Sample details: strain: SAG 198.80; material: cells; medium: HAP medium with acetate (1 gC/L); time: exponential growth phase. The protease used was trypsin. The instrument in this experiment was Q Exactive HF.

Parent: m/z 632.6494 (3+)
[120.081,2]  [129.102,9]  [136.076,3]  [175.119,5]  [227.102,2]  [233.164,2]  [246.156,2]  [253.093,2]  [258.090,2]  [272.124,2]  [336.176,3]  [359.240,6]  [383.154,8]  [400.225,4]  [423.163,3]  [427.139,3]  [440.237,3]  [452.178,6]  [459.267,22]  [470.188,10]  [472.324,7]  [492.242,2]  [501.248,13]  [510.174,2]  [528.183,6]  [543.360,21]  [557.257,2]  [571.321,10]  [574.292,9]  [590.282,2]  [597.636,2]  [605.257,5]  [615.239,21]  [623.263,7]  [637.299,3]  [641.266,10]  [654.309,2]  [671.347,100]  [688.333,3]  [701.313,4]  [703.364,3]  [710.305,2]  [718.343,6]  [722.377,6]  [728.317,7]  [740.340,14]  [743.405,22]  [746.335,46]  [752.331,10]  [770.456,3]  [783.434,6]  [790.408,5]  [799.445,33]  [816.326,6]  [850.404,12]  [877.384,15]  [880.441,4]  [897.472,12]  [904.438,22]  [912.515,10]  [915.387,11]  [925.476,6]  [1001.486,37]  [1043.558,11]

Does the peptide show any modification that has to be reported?
Yes. Mods: propionamide on C3.

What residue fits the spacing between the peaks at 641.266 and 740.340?
The separation is 99.074, consistent with valine (V) at residue mass 99.068.

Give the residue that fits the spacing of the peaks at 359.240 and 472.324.
The gap comes to 113.084. The residue that fits is leucine or isoleucine (L/I), residue mass 113.084.

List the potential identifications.
#1 DHC(pam)TLVGGGANQEAILAR 90%

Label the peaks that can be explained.
175.119: y1 +R, 246.156: y2 +A, 359.240: y3 +L, 472.324: y4 +I, 543.360: y5 +A, 253.093: b2 +DH, 427.139: b3 +C(pam), 528.183: b4 +T, 641.266: b5 +L, 740.340: b6 +V, 783.434: y7-NH3, 897.472: y8-NH3, 510.174: b4-H2O, 623.263: b5-H2O

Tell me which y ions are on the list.
y1, y2, y3, y4 and y5.

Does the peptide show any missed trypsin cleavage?
Count: 0.

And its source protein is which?
Uncharacterized protein (PPAR00522_LOCUS17685, A0A7S0VJG3, Polytomella parva), residues 363 to 380.

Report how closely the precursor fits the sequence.
The m/z should be 632.6513 in theory, so the error is -2.9 ppm.